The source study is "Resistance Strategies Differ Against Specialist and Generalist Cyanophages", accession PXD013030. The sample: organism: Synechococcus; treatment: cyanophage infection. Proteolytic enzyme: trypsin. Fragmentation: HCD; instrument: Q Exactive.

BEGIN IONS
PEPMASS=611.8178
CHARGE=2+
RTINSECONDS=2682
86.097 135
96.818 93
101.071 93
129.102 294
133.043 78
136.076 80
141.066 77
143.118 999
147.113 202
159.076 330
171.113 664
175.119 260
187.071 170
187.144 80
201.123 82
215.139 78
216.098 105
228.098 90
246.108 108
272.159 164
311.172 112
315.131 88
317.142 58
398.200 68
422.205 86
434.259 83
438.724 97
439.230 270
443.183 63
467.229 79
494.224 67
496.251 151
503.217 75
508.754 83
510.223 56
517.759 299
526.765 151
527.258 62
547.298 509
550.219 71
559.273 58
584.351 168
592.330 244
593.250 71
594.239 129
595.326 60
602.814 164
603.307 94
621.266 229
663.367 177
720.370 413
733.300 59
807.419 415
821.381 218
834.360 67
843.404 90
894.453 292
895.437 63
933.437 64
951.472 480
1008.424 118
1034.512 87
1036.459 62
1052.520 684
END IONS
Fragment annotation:
mz,ion
147.11,y1+ +K
434.26,y4+ +STV
592.33,y6+ +GT
663.37,y7+ +A
807.42,y9+ +SG
894.45,y10+ +S
951.47,y11+ +G
1052.52,y12+ +T
526.77,y12++
171.11,b2+ +AV
272.16,b3+ +T
129.10,y1-H2O+
438.72,y10-H2O++
1034.51,y12-H2O+
517.76,y12-H2O++
311.17,b4-H2O+
398.20,b5-H2O+
143.12,a2+
602.81,p-H2O++
603.31,p-NH3++
141.07,int(TG-H2O)
159.08,int(TG)
201.12,int(VT)
216.10,int(SGA)
228.10,int(TGS-H2O)
246.11,int(TGS)
Top candidate: AVTGSSGAGTSTVK (secure, 99%)
Formula: C49H87N15O21 | Intensity explained: 59% | Cleavages seen: 8 of 13 | Peptide ends: one end was not made by the enzyme | Residues the ladder does not order: A1-V2, S6-G7, G9-T10, S11-V13